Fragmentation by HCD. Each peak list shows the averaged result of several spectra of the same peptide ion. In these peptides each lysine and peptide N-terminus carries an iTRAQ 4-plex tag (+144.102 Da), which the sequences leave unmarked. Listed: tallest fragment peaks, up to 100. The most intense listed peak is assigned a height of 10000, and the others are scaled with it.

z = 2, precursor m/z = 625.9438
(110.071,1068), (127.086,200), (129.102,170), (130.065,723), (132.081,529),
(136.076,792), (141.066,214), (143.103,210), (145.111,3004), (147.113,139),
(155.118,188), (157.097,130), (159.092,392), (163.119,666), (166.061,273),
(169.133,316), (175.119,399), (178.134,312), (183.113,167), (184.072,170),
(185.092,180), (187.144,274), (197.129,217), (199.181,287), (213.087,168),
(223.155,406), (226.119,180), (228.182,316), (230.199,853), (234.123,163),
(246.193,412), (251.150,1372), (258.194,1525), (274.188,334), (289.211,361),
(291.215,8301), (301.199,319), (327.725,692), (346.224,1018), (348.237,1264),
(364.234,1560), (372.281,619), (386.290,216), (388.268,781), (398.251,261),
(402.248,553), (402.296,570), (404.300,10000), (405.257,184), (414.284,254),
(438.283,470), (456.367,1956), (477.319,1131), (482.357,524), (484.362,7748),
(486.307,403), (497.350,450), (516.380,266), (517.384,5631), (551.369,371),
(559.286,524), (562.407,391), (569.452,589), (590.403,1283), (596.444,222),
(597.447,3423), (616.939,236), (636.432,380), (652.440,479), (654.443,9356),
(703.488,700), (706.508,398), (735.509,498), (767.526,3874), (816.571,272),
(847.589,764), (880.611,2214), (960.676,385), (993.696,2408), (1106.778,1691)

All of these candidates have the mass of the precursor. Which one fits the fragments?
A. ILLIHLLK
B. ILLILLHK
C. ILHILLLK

A
Matched fragment ions of the b and y series: 14 for A, 11 for B and 10 for C.

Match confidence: very strong
Identified fragments: immonium H at 110.071 | tag ion at 145.111 | internal IH-CO at 223.155 | a1 at 230.199 | internal IH at 251.150 | b1 at 258.194 | y1-NH3 at 274.188 | y1 at 291.215 | y4^2+ at 327.725 | internal LIH at 364.234 | y2-H2O at 386.290 | y2 at 404.300 | a3 at 456.367 | internal LLIH at 477.319 | b3 at 484.362 | y7^2+ at 497.350 | y3 at 517.384 | a4 at 569.452 | b4 at 597.447 | p-H2O^2+ at 616.939 | y4-H2O at 636.432 | y4 at 654.443 | y5 at 767.526 | b6 at 847.589 | y6 at 880.611 | b7 at 960.676 | y7 at 993.696